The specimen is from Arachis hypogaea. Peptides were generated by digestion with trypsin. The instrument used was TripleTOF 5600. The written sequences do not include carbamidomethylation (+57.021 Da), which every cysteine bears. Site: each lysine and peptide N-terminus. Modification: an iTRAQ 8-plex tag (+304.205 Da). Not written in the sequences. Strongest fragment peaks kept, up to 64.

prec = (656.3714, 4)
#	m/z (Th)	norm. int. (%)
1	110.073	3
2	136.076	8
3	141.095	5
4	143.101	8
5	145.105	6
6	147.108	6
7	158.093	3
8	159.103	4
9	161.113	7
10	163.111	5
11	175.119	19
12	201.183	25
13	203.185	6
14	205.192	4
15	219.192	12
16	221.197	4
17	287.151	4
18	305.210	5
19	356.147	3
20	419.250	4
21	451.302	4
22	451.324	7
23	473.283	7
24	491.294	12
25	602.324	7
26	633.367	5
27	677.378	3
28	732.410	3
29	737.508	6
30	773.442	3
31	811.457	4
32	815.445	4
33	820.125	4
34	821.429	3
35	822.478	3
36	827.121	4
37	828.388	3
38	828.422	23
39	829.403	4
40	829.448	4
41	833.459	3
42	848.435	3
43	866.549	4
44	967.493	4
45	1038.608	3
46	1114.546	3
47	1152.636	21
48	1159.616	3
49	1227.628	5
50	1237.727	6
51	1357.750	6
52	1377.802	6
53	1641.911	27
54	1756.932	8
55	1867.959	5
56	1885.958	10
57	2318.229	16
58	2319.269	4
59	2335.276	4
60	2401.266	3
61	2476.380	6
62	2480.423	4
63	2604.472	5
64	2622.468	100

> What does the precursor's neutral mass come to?
In daltons, 2621.456, from (m/z − 1.00728) × 4.

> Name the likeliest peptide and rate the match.
  KEDGNILLFRPEENALR [99%]

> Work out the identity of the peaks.
y1-NH3 158.093
y1 175.119
intact tag 305.210
int(PEE) 356.147
y4 473.283
b3^2+ 491.294
y5 602.324
b6^2+ 633.367
b1 737.508
y7 828.422
b2 866.549
y8-NH3 967.493
b4 1038.608
y9-NH3 1114.546
b5 1152.636
b15-NH3^2+ 1159.616
y10-NH3 1227.628
y11 1357.750
y14 1641.911
y15 1756.932
y16-H2O 1867.959
y16 1885.958
b15-NH3 2318.229
b15 2335.276
precursor 2622.468

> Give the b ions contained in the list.
b1, b2, b3, b4, b5, b6 and b15.

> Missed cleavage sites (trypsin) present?
1: after K1.

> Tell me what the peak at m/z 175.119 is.
Peak at m/z 175.119, assigned y1: the last residue (R), charge 1+.